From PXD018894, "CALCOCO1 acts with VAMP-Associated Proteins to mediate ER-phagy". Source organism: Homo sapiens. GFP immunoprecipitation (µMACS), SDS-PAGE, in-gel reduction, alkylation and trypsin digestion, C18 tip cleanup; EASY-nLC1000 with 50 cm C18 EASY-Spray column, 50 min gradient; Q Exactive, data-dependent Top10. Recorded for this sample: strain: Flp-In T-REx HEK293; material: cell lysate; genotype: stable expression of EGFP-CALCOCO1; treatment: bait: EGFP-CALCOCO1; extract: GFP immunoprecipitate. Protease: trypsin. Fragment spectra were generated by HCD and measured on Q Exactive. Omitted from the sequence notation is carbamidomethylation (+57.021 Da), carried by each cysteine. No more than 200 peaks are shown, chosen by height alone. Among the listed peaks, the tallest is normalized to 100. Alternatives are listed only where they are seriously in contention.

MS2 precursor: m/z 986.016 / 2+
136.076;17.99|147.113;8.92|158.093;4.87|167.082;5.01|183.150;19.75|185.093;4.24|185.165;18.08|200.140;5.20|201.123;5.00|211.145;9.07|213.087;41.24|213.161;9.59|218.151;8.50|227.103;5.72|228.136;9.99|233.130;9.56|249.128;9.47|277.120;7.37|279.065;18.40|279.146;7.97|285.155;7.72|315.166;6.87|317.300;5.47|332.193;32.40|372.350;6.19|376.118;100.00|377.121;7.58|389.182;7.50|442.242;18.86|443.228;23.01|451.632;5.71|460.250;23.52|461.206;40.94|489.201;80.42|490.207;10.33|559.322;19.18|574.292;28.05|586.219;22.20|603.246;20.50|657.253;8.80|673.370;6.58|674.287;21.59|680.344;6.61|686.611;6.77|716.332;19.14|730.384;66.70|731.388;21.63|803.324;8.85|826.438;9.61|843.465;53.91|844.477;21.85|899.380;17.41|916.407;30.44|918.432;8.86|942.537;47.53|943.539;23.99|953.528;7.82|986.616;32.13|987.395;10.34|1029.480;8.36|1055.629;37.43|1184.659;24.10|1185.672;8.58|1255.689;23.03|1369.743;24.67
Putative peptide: LPDM(+31.99)LNAEIVLGNVQNAK
Reliability: highly likely, 90%
Formula: C84H143N23O29S
Bonds covered: 15 of 17
Protein's organism: Homo sapiens
Stretches of unproven order: L1-P2, D3-M4
Peak identities:
y1 +K 147.113
y2 +A 218.151
y3 +N 332.193
y4 +Q 460.250
y5 +V 559.322
y6 +N 673.370
y7 +G 730.384
y8 +L 843.465
y9 +V 942.537
y10 +I 1055.629
y11 +E 1184.659
y12 +A 1255.689
y13 +N 1369.743
b2 +LP 211.145
b4 +DM(+31.99) 489.201
b6 +LN 716.332
b8 +AE 916.407
b9 +I 1029.480
y2-H2O 200.140
y2-NH3 201.123
y3-NH3 315.166
y4-H2O 442.242
y4-NH3 443.228
y8-NH3 826.438
b8-NH3 899.380
a2 183.150
a4 461.206
int. PD-CO 185.093
int. IV-CO 185.165
int. PD 213.087
int. IV 213.161
int. LN 228.136
int. M(+31.99)L-CO 249.128
int. M(+31.99)L 277.120
int. DM(+31.99) 279.065
int. LGN 285.155
int. PDM(+31.99) 376.118
int. PDM(+31.99)LN 603.246
int. PDM(+31.99) isotope 377.121
b4 isotope 490.207
y7 isotope 731.388
y9 isotope 943.539
y11 isotope 1185.672